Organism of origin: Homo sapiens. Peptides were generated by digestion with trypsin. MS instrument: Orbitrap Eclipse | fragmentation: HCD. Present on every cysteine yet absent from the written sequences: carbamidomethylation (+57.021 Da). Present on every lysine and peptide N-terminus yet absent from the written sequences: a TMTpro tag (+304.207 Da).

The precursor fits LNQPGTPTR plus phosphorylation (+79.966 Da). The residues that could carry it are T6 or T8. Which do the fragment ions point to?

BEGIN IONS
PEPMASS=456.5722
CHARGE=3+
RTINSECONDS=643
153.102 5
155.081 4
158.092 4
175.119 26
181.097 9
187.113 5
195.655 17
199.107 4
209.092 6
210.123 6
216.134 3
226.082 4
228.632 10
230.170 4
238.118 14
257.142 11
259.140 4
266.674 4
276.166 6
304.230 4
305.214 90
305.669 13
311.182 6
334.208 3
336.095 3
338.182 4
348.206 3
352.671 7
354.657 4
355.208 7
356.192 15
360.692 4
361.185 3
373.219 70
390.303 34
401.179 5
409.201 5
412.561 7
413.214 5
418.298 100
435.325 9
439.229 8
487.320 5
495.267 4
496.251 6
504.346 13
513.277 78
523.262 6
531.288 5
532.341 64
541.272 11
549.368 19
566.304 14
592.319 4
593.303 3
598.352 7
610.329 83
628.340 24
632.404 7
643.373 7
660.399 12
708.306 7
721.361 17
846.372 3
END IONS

The site is T6, that is, LNQPGT[Phospho]PTR. ion(s): y3++ at 187.113, y2 at 276.166 and y3 at 373.219 | fits: T6 | does not fit: T8.

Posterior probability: 99%
Identified fragments:
155.081,internal PG
158.092,y1-NH3
175.119,y1
181.097,internal PT-H2O
187.113,y3++
199.107,internal PT
228.632,y4-H3PO4++
257.142,y5-H3PO4++
259.140,y2-NH3
276.166,y2
305.214,intact tag
305.669,y6-H3PO4++
336.095,internal PGT[Phospho]
354.657,y6++
355.208,y3-H2O
356.192,y3-NH3
373.219,y3
390.303,a1
418.298,b1
504.346,a2
513.277,y5-H3PO4
532.341,b2
610.329,y6-H3PO4
632.404,a3
643.373,b3-NH3
660.399,b3
708.306,y6